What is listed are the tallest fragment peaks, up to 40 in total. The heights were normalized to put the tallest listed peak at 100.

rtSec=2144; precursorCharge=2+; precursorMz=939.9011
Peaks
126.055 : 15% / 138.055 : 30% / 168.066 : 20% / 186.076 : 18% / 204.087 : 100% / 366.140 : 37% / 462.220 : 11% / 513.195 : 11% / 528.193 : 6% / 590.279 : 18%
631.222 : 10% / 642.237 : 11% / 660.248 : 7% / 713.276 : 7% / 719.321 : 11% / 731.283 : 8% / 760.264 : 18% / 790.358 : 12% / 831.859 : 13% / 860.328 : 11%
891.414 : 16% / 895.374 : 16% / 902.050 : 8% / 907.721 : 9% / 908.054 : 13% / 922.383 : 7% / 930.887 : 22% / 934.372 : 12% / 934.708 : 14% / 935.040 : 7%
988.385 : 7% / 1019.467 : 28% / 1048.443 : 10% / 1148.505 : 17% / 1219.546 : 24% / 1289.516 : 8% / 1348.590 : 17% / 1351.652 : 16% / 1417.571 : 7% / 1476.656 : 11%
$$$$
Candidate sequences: {"EGEEEEEEEEERSLR": 0.55}
Neutral mass: 1877.788 Da
Identified fragments: 930.887 precursor-18(2+)

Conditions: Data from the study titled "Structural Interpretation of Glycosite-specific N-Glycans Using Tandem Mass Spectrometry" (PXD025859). The study develops StrucGP, an algorithm for interpreting site-specific N-glycan structures on intact glycopeptides from tandem mass spectra. Intact glycopeptides from mouse brain, Drosophila cells and a mixture of four standard glycoproteins were analysed, using different combinations of desalting and enrichment columns and exoglycosidase digestions (sialidase, fucosidase, hexosaminidase, galactosidase) to validate the structure assignments. The sample: organism: Mus musculus; material: brain; treatment: sialidase. The protease used was trypsin. Fragmentation by HCD; spectra measured on Orbitrap Fusion Lumos.